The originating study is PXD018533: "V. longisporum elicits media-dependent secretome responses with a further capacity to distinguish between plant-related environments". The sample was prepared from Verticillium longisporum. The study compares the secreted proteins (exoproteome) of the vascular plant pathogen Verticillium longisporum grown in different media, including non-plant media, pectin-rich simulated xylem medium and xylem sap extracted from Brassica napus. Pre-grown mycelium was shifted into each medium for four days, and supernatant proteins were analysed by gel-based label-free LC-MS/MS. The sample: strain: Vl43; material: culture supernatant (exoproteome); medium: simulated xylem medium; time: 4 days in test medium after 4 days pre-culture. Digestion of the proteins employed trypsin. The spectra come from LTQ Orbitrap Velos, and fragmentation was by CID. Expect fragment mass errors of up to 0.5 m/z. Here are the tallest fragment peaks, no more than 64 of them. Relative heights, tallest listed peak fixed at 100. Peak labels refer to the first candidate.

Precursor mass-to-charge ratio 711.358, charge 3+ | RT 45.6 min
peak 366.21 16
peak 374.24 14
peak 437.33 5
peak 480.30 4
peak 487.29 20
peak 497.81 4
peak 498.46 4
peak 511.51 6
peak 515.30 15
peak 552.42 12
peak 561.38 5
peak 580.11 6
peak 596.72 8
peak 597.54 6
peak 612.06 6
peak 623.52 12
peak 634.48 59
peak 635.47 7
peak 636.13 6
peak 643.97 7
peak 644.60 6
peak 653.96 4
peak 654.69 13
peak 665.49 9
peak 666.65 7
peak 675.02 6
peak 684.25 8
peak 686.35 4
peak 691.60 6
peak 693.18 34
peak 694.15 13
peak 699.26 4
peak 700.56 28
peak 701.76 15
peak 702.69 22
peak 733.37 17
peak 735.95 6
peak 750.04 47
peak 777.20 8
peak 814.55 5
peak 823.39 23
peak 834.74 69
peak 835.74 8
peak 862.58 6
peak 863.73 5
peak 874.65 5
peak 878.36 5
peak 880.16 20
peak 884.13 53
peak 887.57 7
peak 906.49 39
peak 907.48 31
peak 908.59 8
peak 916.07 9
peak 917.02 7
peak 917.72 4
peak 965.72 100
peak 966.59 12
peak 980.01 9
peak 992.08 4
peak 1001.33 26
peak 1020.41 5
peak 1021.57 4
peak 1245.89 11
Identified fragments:
374.24: y3
487.29: y4
634.48: y5
733.37: y6
862.58: y7
1245.89: y11
623.52: y11++
777.20: y14++
834.74: y15++
884.13: y16++
965.72: y17++
1001.33: y18++
366.21: b3
580.11: b5
693.18: b6
887.57: b8
700.56: b13++
750.04: b14++
823.39: b15++
880.16: b16++
906.49: b17-H2O++
635.47: y5 isotope
694.15: b6 isotope
Sequences that fit:
- MAYVDIGHPSAQEVFLAQR - 99%
PTMs: none | Molecular formula: C95H146N26O28S | Matched intensity: 67% | Cleavages seen: 12 of 18 | Neutral mass: 2131.052 Da